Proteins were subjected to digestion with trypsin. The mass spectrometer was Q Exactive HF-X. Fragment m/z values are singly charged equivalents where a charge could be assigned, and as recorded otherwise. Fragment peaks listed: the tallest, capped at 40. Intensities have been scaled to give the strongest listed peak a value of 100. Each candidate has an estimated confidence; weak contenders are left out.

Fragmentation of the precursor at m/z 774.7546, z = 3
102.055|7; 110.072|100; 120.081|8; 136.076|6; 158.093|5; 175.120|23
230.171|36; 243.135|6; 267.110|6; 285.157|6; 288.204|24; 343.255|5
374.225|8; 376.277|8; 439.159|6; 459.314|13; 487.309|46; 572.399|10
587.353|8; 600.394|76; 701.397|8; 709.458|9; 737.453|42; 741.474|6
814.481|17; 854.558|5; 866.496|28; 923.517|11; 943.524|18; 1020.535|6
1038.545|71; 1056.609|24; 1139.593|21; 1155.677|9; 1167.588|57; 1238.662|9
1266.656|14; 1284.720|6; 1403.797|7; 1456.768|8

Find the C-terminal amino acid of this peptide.
That is arginine (R).

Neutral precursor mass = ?
Neutral mass: 2321.242 Da; formula: (m/z − 1.00728) × 3.

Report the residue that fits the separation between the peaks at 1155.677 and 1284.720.
Measured gap 129.043 versus residue mass 129.043: a match to glutamate (E).

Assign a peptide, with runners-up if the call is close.
  [TMT6plex]-SGLLHEGDEVLEINGIEIR: 0.99

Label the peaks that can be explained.
y1: 175.120
y2: 288.204
y5: 587.353
y6: 701.397
y7: 814.481
y8: 943.524
y9: 1056.609
y10: 1155.677
y11: 1284.720
y13: 1456.768
b2: 374.225
b3: 487.309
b4: 600.394
b5: 737.453
b6: 866.496
b7: 923.517
b8: 1038.545
b9: 1167.588
b10: 1266.656
y1-NH3: 158.093
b8-H2O: 1020.535
a3: 459.314
a4: 572.399
a5: 709.458
a9: 1139.593
a10: 1238.662
internal LE: 243.135
internal HE: 267.110
internal ING: 285.157
internal HEGD: 439.159
imm E: 102.055
imm H: 110.072
tag ion: 230.171

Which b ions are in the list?
b2, b3, b4, b5, b6, b7, b8, b9 and b10.

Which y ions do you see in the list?
y1, y2, y5, y6, y7, y8, y9, y10, y11 and y13.

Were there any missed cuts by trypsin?
No, none.

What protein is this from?
Protein PALS1 (PALS1, Q8N3R9), residues 292 to 310.